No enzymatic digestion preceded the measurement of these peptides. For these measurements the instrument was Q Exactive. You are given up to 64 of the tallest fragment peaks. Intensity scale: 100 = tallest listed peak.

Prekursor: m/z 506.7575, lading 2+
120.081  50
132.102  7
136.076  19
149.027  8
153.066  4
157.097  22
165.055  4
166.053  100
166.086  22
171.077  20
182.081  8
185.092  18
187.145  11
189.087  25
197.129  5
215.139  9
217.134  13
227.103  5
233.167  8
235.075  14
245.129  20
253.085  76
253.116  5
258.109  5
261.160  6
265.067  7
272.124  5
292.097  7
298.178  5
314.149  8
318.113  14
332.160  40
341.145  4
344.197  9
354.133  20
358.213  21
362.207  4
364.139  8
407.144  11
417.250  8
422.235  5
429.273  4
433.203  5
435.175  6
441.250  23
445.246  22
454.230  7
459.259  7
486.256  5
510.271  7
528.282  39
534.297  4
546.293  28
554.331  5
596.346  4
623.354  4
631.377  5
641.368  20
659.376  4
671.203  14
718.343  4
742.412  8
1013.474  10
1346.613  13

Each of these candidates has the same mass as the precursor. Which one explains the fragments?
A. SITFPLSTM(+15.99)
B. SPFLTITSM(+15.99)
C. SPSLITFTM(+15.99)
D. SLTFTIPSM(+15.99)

B; SPFLTITSM(+15.99).

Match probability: 99%
Annotation:
ion	m/z
y(1)	166.053
y(2)	253.085
imm F	120.081
b(3)	332.160
b(5)-H2O	528.282
b(5)	546.293
y(2)-CH4SO	189.087
a(2)	157.097
b(4)	445.246
internal-PFL	358.213
b(6)-H2O	641.368
y(3)	354.133
internal-PF	245.129
b(2)	185.092
y(2)-H2O	235.075
internal-PF-CO	217.134
internal-LT-CO	187.145
internal-FLT-H2O	344.197
internal-LT	215.139
a(4)	417.250
b(3)-H2O	314.149
b(7)-H2O	742.412
internal-FL-CO	233.167
internal-PFLT	459.259
internal-FL	261.160
internal-LT-H2O	197.129
a(6)	631.377
b(6)	659.376
internal-LTIT	429.273
internal-FLT	362.207